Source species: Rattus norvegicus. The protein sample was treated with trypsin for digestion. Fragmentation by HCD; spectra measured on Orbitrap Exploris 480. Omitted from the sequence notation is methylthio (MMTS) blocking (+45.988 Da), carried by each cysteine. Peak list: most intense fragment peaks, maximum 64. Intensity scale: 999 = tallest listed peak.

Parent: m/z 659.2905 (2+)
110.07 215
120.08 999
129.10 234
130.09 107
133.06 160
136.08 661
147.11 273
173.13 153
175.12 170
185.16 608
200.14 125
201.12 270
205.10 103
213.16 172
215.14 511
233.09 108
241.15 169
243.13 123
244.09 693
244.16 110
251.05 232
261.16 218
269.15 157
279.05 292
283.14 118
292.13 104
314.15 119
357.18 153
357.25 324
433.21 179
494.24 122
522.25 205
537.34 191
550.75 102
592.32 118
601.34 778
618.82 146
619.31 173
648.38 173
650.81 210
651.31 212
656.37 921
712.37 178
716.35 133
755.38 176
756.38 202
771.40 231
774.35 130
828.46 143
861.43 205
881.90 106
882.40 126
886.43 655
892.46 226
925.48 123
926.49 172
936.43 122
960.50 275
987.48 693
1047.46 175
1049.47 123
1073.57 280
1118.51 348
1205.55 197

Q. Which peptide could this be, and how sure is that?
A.
#1 ECFYQPM[+15.9949]PLK, probability 99%

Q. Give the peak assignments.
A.
120.08 → imm(F)
129.10 → y1-18
130.09 → y1-17
136.08 → imm(Y)
147.11 → y1
251.05 → a2
279.05 → b2
357.25 → y3
537.34 → y5-64
601.34 → y5
712.37 → y6-17
828.46 → y7-64
892.46 → y7

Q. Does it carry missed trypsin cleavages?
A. None present.

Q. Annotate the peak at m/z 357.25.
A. mz=357.25; ion=y3; description=the last 3 residues (PLK), charge 1+

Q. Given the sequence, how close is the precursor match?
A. Calc. m/z 659.2874, error +4.6 ppm.